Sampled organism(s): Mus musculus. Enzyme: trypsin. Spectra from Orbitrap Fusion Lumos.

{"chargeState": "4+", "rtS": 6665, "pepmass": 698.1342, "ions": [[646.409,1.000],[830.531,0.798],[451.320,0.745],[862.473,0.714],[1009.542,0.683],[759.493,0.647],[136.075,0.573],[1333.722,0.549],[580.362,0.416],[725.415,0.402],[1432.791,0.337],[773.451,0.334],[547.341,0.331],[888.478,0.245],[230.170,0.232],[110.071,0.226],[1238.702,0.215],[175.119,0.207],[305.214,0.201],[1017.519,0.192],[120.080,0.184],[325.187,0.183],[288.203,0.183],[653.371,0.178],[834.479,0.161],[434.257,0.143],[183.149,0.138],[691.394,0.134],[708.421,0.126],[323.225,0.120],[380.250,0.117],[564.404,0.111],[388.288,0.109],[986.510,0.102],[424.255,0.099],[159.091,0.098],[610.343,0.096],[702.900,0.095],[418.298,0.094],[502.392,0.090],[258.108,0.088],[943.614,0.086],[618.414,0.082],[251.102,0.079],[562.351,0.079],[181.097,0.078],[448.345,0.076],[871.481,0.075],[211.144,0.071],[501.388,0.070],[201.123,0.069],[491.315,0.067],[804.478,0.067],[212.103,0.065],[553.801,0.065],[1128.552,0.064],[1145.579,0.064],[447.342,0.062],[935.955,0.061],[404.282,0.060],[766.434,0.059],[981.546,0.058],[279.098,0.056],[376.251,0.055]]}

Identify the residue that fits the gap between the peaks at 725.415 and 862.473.
The distance between the peaks is 137.058, which fits the residue mass of histidine (H), 137.059.

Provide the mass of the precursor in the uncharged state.
2788.508 Da, i.e. (m/z − 1.00728) × 4.

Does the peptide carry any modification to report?
Yes. Mods: a TMTpro tag on the N-terminus and deamidation on N15.

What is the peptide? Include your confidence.
[TMTpro]-SVYAHFPINVVIQEN[Deamidated]GSLVEIR
Confidence in the match: almost certain, 98%

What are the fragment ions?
{"110.071": "Imm-H", "120.080": "Imm-F", "136.075": "Imm-Y", "175.119": "y1", "288.203": "y2", "305.214": "tag ion", "325.187": "internal-PIN", "424.255": "internal-PINV", "491.315": "b2", "553.801": "b7 2+", "610.343": "b8 2+", "725.415": "b4", "766.434": "b11 2+", "773.451": "y7", "834.479": "a5", "862.473": "b5", "888.478": "y8", "981.546": "a6", "1009.542": "b6", "1017.519": "y9", "1128.552": "y10-NH3", "1145.579": "y10", "1333.722": "b9", "1432.791": "b10"}

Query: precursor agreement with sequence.
From the calculated m/z, 698.1344, an error of -0.3 ppm follows.